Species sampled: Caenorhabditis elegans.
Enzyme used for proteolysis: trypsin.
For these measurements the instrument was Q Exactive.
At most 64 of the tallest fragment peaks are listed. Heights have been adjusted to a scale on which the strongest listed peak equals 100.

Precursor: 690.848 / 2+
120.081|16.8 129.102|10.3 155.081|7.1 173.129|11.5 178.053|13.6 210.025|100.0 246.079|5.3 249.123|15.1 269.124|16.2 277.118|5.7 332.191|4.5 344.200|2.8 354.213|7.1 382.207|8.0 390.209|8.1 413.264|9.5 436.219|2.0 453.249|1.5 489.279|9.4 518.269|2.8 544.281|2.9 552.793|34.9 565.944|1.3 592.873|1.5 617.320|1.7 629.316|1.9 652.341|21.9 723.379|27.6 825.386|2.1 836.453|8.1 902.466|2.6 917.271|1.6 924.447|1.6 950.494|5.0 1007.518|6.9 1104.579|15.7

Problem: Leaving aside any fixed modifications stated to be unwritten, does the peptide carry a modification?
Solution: Modifications to report: none.

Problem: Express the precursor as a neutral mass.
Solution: Mass (neutral) 1379.681 Da, computed as (m/z − 1.00728) × 2.

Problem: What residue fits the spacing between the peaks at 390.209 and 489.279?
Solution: The gap amounts to 99.070; the matching residue is valine (V) at residue mass 99.068.

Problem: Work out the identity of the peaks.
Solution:
y4: 390.209
y5: 489.279
y6: 652.341
y7: 723.379
y10: 1007.518
y11: 1104.579
y11^2+: 552.793
y12^2+: 617.320
b2: 277.118
y11-NH3^2+: 544.281
a2: 249.123
PG internal: 155.081
PGN internal: 269.124
PGNL internal: 382.207
PGNLA internal: 453.249
imm. F: 120.081

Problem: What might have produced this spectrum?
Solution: FEPGNLAYVTGGR [confident, 99%]

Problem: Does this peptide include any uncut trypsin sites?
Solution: Count: 0.